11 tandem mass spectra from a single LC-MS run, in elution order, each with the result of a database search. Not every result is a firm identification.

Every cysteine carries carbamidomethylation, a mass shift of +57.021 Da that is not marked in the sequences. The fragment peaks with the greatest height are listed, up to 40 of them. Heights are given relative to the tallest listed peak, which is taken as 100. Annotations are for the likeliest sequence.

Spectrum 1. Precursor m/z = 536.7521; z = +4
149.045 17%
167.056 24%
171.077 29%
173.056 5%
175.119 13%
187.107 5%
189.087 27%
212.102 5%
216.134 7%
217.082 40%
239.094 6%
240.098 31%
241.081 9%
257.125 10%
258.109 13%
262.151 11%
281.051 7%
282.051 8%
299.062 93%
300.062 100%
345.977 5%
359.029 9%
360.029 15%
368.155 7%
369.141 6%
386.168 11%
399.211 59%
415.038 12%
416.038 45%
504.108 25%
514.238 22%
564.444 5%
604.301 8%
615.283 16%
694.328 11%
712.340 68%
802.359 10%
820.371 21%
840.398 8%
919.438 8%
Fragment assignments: {"175.119": "y1", "189.087": "a2", "217.082": "b2", "262.151": "y2", "368.155": "internal QEQ-H2O", "386.168": "internal QEQ", "399.211": "y3", "514.238": "y4", "615.283": "y5", "694.328": "y6-H2O", "712.340": "y6", "802.359": "b8-H2O", "820.371": "b8", "840.398": "y7", "919.438": "b9"}
Best candidate: TDTSKTADVQEQQPTN(deam)HSR (prob. 99%)

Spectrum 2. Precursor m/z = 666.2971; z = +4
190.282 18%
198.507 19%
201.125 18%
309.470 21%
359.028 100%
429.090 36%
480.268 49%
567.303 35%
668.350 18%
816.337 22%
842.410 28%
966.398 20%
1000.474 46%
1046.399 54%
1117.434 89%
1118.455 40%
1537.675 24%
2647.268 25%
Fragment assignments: {"480.268": "y4", "567.303": "y5", "668.350": "y6", "816.337": "b8", "842.410": "y8", "1000.474": "y10", "1046.399": "b10", "1117.434": "b11"}
Best candidate: GATREADDDDAVESTQGTSSTSPHAR with an M+1 precursor (prob. 90%)

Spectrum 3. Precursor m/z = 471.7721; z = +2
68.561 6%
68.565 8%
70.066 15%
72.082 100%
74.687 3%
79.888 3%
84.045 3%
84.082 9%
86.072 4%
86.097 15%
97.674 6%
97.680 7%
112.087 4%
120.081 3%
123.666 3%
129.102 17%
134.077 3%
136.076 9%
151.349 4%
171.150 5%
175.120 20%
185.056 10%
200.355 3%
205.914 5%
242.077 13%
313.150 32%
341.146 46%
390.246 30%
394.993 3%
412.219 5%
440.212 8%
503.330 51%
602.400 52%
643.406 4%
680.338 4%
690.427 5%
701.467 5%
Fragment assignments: {"72.082": "immonium V", "84.082": "immonium K-NH3", "86.097": "immonium L/I", "112.087": "immonium R-NH3", "175.120": "y1", "185.056": "b2", "242.077": "b3", "313.150": "a4", "341.146": "b4", "390.246": "y3", "412.219": "a5", "440.212": "b5", "503.330": "y4", "602.400": "y5", "701.467": "y6"}
Best candidate: SN(-nh3)GVVLSKR (prob. 75%) / other (prob. 25%)

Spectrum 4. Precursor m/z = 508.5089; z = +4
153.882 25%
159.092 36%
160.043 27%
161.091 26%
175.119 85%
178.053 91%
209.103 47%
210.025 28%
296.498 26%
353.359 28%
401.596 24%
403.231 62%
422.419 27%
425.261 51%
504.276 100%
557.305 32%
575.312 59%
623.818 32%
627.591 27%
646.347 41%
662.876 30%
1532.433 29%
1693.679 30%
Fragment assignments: {"175.119": "y1", "403.231": "y3", "504.276": "y4", "557.305": "y5-H2O", "575.312": "y5", "646.347": "y6"}
Best candidate: EQREKAHTGEAFAATVER with an M+1 precursor (prob. 90%)

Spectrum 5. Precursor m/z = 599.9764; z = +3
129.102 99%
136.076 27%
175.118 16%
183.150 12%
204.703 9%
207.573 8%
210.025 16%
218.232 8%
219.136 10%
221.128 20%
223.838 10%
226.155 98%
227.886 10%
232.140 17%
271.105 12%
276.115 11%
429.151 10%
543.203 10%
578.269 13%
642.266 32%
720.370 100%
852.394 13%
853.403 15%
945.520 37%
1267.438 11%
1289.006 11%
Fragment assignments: {"136.076": "immonium Y", "175.118": "y1", "226.155": "internal PK", "232.140": "y2", "429.151": "b4", "543.203": "b5", "578.269": "b6-CH4SO", "642.266": "b6", "720.370": "y6", "852.394": "b8", "853.403": "b8 13C", "945.520": "y8"}
Best candidate: GSM(ox)HNVPIPKPYVEGR with an M+1 precursor (prob. 85%) / other (prob. 15%)

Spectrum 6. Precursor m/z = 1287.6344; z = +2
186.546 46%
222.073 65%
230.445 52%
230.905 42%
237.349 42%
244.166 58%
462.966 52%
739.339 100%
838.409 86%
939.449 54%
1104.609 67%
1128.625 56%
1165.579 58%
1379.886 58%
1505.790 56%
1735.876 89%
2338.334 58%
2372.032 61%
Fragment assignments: {"244.166": "y2", "739.339": "b7", "838.409": "b8", "939.449": "b9", "1104.609": "y11"}
Best candidate: VQSTDAHVTEVDADGSGAFLEKAPK with an M+2 precursor (prob. 60%) / other (prob. 40%)

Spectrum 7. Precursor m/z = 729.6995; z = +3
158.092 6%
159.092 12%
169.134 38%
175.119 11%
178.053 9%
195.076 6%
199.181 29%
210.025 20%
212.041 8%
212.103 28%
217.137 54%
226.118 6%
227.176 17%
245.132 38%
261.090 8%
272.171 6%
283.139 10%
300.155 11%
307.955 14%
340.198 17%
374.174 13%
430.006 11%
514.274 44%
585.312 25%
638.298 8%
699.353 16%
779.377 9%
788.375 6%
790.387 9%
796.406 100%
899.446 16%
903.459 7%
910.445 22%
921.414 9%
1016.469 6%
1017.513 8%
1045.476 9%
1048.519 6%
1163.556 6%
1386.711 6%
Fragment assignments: {"158.092": "y1-NH3", "159.092": "immonium W", "175.119": "y1", "212.103": "internal PN", "217.137": "a2", "226.118": "internal PQ", "245.132": "b2", "261.090": "internal ME", "283.139": "internal PNA", "340.198": "internal PNK", "374.174": "b3", "514.274": "y4", "585.312": "y5", "699.353": "y6", "779.377": "y7-NH3", "790.387": "internal PNKWYT", "796.406": "y7", "899.446": "b7", "910.445": "y8", "1045.476": "b8-NH3", "1163.556": "b9"}
Best candidate: IMEPNKWYTLNPNAPQNR with an M+1 precursor (prob. 99%)

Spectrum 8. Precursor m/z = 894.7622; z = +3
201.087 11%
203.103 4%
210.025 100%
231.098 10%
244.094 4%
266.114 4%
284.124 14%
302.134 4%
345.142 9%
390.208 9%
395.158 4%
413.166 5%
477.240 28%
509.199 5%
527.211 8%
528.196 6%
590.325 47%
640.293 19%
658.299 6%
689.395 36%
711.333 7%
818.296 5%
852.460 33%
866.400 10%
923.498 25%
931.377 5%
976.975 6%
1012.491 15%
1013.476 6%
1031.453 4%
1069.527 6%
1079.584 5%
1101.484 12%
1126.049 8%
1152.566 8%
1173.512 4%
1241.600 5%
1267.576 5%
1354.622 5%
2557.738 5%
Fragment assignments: {"201.087": "b2", "203.103": "internal TE-CO", "231.098": "internal TE", "244.094": "internal EN", "284.124": "b3-H2O", "302.134": "b3", "345.142": "internal TEN", "390.208": "y3", "413.166": "b4-H2O", "477.240": "y4", "527.211": "b5-H2O", "528.196": "b5-NH3", "590.325": "y5", "640.293": "b6-H2O", "658.299": "b6", "689.395": "y6", "711.333": "b7-H2O", "852.460": "y7", "923.498": "y8", "976.975": "y17++", "1012.491": "y18++", "1079.584": "b10-H2O", "1126.049": "y20++", "1152.566": "y10", "1267.576": "y11", "1354.622": "y12"}
Best candidate: EATENLAVLRDDSDNDAYVLSTNR with an M+1 precursor (prob. 99%)

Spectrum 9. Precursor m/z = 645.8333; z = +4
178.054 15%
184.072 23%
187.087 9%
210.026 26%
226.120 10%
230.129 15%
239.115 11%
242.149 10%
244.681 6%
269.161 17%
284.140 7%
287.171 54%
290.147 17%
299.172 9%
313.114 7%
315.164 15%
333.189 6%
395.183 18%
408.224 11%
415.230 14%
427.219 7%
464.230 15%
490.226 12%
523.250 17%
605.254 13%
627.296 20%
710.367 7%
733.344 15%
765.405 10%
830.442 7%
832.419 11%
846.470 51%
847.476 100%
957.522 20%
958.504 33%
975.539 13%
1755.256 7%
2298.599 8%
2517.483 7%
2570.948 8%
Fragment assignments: {"230.129": "a2", "290.147": "y2", "395.183": "b3", "490.226": "y4", "605.254": "y5", "710.367": "b6", "733.344": "y6", "832.419": "y7"}
Best candidate: AWHTLTFKPWQLHTVKDAEDR with an M+1 precursor (prob. 85%) / other (prob. 15%)

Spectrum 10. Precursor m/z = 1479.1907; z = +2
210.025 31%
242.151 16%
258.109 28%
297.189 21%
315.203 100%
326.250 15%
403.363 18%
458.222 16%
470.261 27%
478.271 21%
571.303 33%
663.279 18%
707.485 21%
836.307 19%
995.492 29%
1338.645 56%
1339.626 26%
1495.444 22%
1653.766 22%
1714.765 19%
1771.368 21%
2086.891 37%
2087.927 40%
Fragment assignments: {"242.151": "internal QL", "258.109": "internal EQ", "297.189": "y3-H2O", "315.203": "y3", "458.222": "b4", "470.261": "internal VEQL", "478.271": "y4", "571.303": "b5", "995.492": "y9", "1338.645": "y13", "1653.766": "y16", "2086.891": "y21"}
Best candidate: TVEQLLDAGSSSDTDVSQGAGVEMTYPAK with an M+1 precursor (prob. 90%)

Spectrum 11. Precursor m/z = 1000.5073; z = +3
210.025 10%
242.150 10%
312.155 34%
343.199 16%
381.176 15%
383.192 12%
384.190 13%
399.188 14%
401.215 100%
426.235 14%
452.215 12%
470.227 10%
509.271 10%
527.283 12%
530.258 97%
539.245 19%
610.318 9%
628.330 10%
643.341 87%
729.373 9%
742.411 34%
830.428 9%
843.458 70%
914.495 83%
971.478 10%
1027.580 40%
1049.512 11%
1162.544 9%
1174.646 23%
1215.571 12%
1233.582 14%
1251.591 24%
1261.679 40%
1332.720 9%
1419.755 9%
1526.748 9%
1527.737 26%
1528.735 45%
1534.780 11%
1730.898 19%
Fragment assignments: {"242.150": "b3", "312.155": "internal PVD", "343.199": "b4", "383.192": "internal APVD", "384.190": "y3-NH3", "399.188": "internal PVDS", "401.215": "y3", "426.235": "b5-H2O", "470.227": "internal PVDSA", "527.283": "b6-H2O", "530.258": "y4", "628.330": "b7-H2O", "643.341": "y5", "729.373": "b8-H2O", "742.411": "y6", "830.428": "b9-H2O", "843.458": "y7", "914.495": "y8", "1027.580": "y9", "1049.512": "b11", "1174.646": "y10", "1261.679": "y11", "1332.720": "y12", "1419.755": "y13", "1534.780": "y14", "1730.898": "y16"}
Best candidate: AAVTTTTTTNSM(ox)APVDSASFLATVLEPER with an M+2 precursor (prob. 85%) / AAVTTTTTTNSMAP(ox)VDSASFLATVLEPER with an M+2 precursor (prob. 5%)

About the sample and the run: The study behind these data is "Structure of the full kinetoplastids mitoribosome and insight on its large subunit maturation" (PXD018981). Species in the dataset: Leishmania tarentolae and Trypanosoma cruzi cruzi. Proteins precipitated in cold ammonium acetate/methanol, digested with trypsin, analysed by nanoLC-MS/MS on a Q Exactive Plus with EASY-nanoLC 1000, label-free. Protein digestion was performed with trypsin. Ion dissociation was performed by HCD.